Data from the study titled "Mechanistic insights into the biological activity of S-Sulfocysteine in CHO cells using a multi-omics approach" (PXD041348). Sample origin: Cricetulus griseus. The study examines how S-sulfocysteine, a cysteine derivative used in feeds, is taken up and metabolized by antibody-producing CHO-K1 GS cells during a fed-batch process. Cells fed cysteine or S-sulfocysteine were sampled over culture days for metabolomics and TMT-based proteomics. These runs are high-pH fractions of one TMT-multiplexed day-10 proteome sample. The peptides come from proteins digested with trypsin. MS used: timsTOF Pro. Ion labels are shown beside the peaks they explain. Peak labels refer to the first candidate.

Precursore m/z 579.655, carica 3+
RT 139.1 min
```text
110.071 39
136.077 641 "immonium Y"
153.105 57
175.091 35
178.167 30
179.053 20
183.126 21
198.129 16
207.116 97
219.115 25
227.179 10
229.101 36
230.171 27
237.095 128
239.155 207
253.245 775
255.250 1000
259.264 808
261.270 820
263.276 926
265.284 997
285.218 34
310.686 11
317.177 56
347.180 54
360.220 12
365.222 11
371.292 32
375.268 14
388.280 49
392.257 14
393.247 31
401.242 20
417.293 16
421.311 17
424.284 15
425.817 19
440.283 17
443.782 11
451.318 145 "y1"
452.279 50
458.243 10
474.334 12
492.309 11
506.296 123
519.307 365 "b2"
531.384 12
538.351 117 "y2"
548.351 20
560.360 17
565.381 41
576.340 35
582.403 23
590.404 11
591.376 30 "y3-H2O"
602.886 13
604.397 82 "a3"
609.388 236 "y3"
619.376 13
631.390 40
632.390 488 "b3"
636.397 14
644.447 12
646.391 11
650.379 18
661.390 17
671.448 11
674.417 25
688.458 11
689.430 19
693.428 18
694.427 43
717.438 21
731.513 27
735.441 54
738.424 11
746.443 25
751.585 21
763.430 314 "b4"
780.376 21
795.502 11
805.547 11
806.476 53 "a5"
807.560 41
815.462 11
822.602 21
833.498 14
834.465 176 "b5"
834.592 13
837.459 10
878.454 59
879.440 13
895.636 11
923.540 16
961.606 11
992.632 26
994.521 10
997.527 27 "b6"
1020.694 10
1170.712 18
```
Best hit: (tmtpro)-VDLMAYMASK(tmtpro)
Confidence in the match: very strong, 99%
Mods: a TMTpro tag on the N-terminus and a TMTpro tag on K10
Termini: one end was not made by the enzyme
Order taken from the database: V1-D2